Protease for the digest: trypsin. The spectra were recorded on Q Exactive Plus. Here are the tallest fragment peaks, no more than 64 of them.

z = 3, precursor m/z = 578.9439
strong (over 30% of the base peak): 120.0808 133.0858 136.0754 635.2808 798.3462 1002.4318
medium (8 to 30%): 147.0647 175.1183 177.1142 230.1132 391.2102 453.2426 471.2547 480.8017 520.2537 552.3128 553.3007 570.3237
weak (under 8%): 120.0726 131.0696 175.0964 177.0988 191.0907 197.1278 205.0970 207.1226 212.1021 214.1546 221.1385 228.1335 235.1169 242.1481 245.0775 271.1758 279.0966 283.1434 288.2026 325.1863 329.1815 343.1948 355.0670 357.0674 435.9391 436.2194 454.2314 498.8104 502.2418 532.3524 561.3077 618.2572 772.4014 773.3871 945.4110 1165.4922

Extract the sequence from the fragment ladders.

The precursor's neutral mass is 1733.810 Da, given m/z 578.9439 and charge 3+.

With water plus a proton (19.018) as the starting point, the y ladder from the C-terminus reads:
y1 175.1183: +156.1005 = R
y2 288.2026: +113.0843 = L/I
y3 391.2102: +103.0076 = C
y4 520.2537: +129.0435 = E
y5 635.2808: +115.0271 = D
y6 798.3462: +163.0654 = Y
y7 945.4110: +147.0648 = F
y8 1002.4318: +57.0208 = G
y9 1165.4922: +163.0604 = Y
Difference between MH+ and the last y ion: 569.32 = an unread stretch

Reading from the N-terminal end, the b series starts at a proton (1.007):
b2 242.1481: +241.1408 = a gap (could be L/I + Q, in either order)
b3 343.1948: +101.0467 = T
b4 471.2547: +128.0599 = Q
b5 570.3237: +99.0690 = V

Together the steps give <241.1408>TQVYGFYDECLR, with each open stretch written as its mass. Any L could be I.

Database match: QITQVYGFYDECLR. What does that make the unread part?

241.1408 = QI (calculated 241.143)
The whole peptide comes to 1733.808 Da, against 1733.810 measured.

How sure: confident
Peak labels: 120.0808 Imm-F | 136.0754 Imm-Y | 175.1183 y1 | 205.0970 internal GF | 212.1021 internal TQ-H2O | 214.1546 a2 | 228.1335 internal QV | 230.1132 internal TQ | 242.1481 b2 | 245.0775 internal DE | 271.1758 y2-NH3 | 279.0966 internal YD | 288.2026 y2 | 325.1863 b3-H2O | 329.1815 internal TQV | 343.1948 b3 | 391.2102 y3 | 453.2426 b4-H2O | 454.2314 b4-NH3 | 471.2547 b4 | 502.2418 y4-H2O | 520.2537 y4 | 552.3128 b5-H2O | 553.3007 b5-NH3 | 570.3237 b5 | 618.2572 y5-NH3 | 635.2808 y5 | 772.4014 b7-H2O | 773.3871 b7-NH3 | 798.3462 y6 | 945.4110 y7 | 1002.4318 y8 | 1165.4922 y9